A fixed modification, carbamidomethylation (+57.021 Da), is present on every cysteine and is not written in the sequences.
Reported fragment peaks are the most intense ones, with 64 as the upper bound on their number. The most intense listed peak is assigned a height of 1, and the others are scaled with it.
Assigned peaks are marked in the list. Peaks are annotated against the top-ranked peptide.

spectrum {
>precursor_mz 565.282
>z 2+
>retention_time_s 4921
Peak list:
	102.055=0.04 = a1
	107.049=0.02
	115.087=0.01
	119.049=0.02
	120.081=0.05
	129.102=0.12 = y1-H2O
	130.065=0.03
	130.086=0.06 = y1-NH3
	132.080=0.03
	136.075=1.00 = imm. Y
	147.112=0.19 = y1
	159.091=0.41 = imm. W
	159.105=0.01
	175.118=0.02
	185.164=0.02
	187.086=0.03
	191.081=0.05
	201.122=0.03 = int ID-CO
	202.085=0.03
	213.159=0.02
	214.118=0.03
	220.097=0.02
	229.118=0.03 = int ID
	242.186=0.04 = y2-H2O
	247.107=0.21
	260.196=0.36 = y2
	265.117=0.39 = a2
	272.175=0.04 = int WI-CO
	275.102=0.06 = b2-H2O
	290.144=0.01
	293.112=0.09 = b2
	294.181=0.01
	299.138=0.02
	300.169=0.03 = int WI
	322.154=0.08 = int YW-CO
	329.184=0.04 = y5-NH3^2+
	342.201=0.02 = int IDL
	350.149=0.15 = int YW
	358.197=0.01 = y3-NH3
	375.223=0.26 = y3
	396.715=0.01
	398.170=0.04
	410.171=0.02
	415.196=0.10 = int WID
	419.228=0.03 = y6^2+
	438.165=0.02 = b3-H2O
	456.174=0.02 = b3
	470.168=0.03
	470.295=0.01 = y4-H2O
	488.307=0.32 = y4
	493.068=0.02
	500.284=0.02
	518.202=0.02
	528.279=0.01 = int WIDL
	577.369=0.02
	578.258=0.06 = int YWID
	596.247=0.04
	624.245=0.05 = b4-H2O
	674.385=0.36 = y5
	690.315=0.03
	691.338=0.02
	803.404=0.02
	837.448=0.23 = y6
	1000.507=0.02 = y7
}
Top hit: EYYWIDLK - very high, 99%
PTMs: none; Share of listed intensity explained: 84%; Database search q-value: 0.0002; Neutral mass: 1128.549 Da; Residues whose order the peaks leave open: none

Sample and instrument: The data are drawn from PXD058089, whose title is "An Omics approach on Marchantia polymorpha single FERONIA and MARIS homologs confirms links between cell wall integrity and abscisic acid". The sample was prepared from Marchantia polymorpha. Recorded for this sample: run type: fraction series; material: thallus with rhizoids; pooled conditions: Tak-1, Tak-2, Mpfer-1, Mpmri-1; extract: strong cation exchange fractionation; fraction: SCX fraction 7. The protease here was trypsin. The measurements used Q Exactive Plus as the mass spectrometer and HCD for fragmentation.